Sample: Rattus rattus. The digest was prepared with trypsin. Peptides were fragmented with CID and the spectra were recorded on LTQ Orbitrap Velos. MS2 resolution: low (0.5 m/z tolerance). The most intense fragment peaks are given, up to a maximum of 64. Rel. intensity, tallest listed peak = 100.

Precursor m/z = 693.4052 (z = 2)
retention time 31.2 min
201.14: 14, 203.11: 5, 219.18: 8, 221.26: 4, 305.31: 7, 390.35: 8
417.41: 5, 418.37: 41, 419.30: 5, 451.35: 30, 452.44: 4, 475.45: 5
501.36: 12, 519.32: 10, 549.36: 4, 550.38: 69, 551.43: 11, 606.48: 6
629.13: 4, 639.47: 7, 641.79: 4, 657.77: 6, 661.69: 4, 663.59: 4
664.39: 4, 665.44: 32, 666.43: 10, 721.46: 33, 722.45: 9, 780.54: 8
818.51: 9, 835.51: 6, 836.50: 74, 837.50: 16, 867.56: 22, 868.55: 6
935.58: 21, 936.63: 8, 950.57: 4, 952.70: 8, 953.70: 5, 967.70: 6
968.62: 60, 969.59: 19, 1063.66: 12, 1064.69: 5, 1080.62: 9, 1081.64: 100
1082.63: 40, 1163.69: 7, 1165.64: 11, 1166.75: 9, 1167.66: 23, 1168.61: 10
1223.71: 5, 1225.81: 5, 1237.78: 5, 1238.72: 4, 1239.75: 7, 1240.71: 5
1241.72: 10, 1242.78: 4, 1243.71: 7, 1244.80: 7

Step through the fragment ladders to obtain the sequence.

Precursor m/z 693.4052, charge 2+, neutral mass 1384.796 Da.

From the C-terminus, the y series, with water plus one proton (19.018) as its origin:
y1 451.35: +432.33 = K(+304.21)
y2 550.38: +99.03 = V
y3 665.44: +115.06 = D
y4 780.54: +115.10 = D
y5 867.56: +87.02 = S
y6 968.62: +101.06 = T
Mass difference, last y ion to MH+: 417.18 = L/I with the terminal +304.21

Take a proton (1.007) as the start and read the b series from the N-terminus:
b1 418.37: +417.36 = L/I with the terminal +304.21
b2 519.32: +100.95 = T
b3 606.48: +87.16 = S
b4 721.46: +114.98 = D
b5 836.50: +115.04 = D
b6 935.58: +99.08 = V
What remains between the final b ion and the whole peptide (MH+, less water)? 432.21 = K(+304.21)

For the matched peptide, [+304.2054]-LTSDDVK[+304.2054], the calculated mass is 1384.802 Da. These steps cannot tell L from I.

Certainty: near certain, 99%
What each peak is: a1+ at 390.35, b1+ at 418.37, b1+ isotope at 419.30, y1+ at 451.35, y1+ isotope at 452.44, b2-H2O+ at 501.36, b2+ at 519.32, y2+ at 550.38, y2+ isotope at 551.43, b3+ at 606.48, y3+ at 665.44, y3+ isotope at 666.43, b4+ at 721.46, b4+ isotope at 722.45, y4+ at 780.54, b5-H2O+ at 818.51, b5+ at 836.50, b5+ isotope at 837.50, y5+ at 867.56, y5+ isotope at 868.55, b6+ at 935.58, b6+ isotope at 936.63, y6-H2O+ at 950.57, y6+ at 968.62, y6+ isotope at 969.59